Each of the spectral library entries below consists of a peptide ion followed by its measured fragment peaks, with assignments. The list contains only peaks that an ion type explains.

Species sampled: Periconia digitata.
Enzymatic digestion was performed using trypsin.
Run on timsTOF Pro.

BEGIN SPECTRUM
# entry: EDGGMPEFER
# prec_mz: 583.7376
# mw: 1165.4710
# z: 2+
m/z       Height    ion
304.16    1         y2
339.17    5         y5 2+
341.11    7         b4-H2O
404.68    1         y6 2+
451.24    4         y3
472.15    3         b5-H2O
490.16    2         b5
660.30    3         y5-NH3
677.32    100       y5
808.37    6         y6
922.40    15        y8
1037.42   1         y9
END SPECTRUM
Estimated probability: 99%

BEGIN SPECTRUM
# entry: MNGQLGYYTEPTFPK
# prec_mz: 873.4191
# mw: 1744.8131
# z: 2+
m/z       Height    ion
244.16    1         y2
303.11    1         b3
373.22    1         y3-H2O
414.14    2         b4-NH3
431.17    7         b4
527.22    4         b5-NH3
544.25    6         b5
584.25    2         b6-NH3
589.33    10        y5
601.28    2         b6
718.37    6         y6
722.35    2         y12 2+
747.31    3         b7-NH3
764.34    5         b7
819.42    12        y7
910.37    2         b8-NH3
927.39    1         b8
982.48    18        y8
1145.54   8         y9
1157.48   1         b10
1202.57   24        y10
1315.65   9         y11
1425.69   2         y12-H2O
1500.73   2         y13
1745.81   100       precursor
END SPECTRUM
Estimated probability: 90%

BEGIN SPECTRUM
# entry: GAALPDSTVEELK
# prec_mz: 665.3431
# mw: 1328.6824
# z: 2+
m/z       Height    ion
313.18    2         b4
518.27    2         y4
565.79    5         y10 2+
617.34    3         y5
629.27    2         internal-PDSTVE
718.39    2         y6
805.43    9         y7
920.45    9         y8
999.49    1         y9-H2O
1017.50   100       y9
1130.59   3         y10
1201.64   2         y11
END SPECTRUM
Estimated probability: 99%

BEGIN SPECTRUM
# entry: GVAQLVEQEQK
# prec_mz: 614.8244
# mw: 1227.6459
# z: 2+
m/z       Height    ion
275.17    4         y2
313.18    3         internal-AQL
356.19    3         b4
404.21    4         y3
469.28    4         b5
568.34    4         b6
643.30    4         y5-H2O
644.29    6         y5-NH3
661.31    45        y5
743.35    8         y6-NH3
760.38    100       y6
855.45    2         y7-H2O
873.47    83        y7
936.48    3         b9-H2O
983.51    19        y8-H2O
1001.52   34        y8
1055.54   23        y9-NH3
1072.56   33        y9
END SPECTRUM
Estimated probability: 99%